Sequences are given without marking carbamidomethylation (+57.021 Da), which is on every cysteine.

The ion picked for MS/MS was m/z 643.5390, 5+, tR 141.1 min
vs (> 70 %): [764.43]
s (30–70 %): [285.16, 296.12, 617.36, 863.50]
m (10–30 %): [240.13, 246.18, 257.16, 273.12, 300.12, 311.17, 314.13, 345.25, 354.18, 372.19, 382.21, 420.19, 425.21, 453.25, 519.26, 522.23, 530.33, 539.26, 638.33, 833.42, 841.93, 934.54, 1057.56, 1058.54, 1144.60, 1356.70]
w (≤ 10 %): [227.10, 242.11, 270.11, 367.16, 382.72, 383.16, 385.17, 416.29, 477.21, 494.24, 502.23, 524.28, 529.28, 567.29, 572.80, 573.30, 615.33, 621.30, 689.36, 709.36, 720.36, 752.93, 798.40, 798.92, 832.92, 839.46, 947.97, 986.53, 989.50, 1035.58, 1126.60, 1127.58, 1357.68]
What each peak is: 227.10 is internal PE, 240.13 is internal AAP, 246.18 is y2, 257.16 is a4, 273.12 is internal SNA, 285.16 is b4, 296.12 is internal PDT-H2O, 300.12 is internal SPD, 311.17 is internal AAAP, 314.13 is internal PDT, 345.25 is y3, 354.18 is internal PAAN, 372.19 is internal SNAV, 382.21 is b5, 382.72 is y7^2, 385.17 is internal PDTA, 416.29 is y4, 420.19 is internal FSNA, 425.21 is internal PAANA, 453.25 is b6, 524.28 is b7, 530.33 is y5, 539.26 is internal PAANAN, 567.29 is y11-NH3^2, 615.33 is y12-H2O^2, 617.36 is y6, 621.30 is b8-NH3, 638.33 is b8, 709.36 is b9, 764.43 is y7, 863.50 is y8, 934.54 is y9, 1035.58 is y10
Candidate: AAAAPAANANPEELRLTFASPDTAVFSNAVVK [strong]
Elemental formula: C142H225N39O46
Calculated mass: 3212.6466 Da
Error: +3.7 ppm
Share of listed intensity explained: 68%
Bonds covered: 15 of 31
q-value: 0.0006
Protein: ATP synthase subunit delta, mitochondrial (F58F12.1, Q09544)
Residues: 18-49
Organism: Caenorhabditis elegans
Residues the ladder does not order: N10-D22, V31-K32

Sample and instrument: Organisms in this study: Caenorhabditis elegans and Homo sapiens. The proteins underwent trypsin digestion. Fragment spectra were generated by HCD and measured on Q Exactive HF.